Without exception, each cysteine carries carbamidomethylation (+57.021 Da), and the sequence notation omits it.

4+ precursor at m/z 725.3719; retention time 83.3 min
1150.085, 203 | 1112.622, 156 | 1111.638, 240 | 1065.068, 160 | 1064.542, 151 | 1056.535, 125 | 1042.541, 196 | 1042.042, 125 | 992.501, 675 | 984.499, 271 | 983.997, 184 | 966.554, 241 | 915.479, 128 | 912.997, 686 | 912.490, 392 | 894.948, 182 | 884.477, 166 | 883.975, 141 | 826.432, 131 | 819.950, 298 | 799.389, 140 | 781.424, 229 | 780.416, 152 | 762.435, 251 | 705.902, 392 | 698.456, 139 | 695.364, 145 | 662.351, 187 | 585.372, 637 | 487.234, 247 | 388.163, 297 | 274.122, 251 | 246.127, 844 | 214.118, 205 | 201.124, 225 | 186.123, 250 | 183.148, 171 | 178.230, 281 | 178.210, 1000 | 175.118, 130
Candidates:
  CINVLSEVCGQDITTK[+114.0429]HMLPTVLR (prob. 99%)
Modified residues: a diglycine remnant of ubiquitin on K16
Chemical formula: C122H208N36O39S3
Theoretical neutral mass: 2897.4562 Da
Share of listed intensity explained: 69%
Stretches of unproven order: C1-I2, S6-E7, T14-K16, H17-M18, P20-L23
Peak assignments:
- y1, 175.12
- y5, 585.37
- y6, 698.46
- y8, 966.55
- y11^2, 705.90
- y12^2, 762.44
- y13^2, 819.95
- y14^2, 883.98
- y15^2, 912.49
- y16^2, 992.50
- y17^2, 1042.04
- y19^2, 1150.09
- b2, 274.12
- b3, 388.16
- b4, 487.23
- b8, 915.48
- y16-17^2, 984.00
- a2, 246.13
- int. NV-28, 186.12
- int. LS, 201.12
- int. NV, 214.12
- y14^2 iso1, 884.48
- y15^2 iso1, 913.00
- y16-17^2 iso1, 984.50
- y17^2 iso1, 1042.54

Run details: The sample was taken from Homo sapiens. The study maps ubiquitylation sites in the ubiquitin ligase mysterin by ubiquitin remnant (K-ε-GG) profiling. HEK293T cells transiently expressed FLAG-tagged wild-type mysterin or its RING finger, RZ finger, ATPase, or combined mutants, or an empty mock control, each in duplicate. Cleaved with trypsin. Instrument: Orbitrap Fusion Lumos (fragmentation by HCD).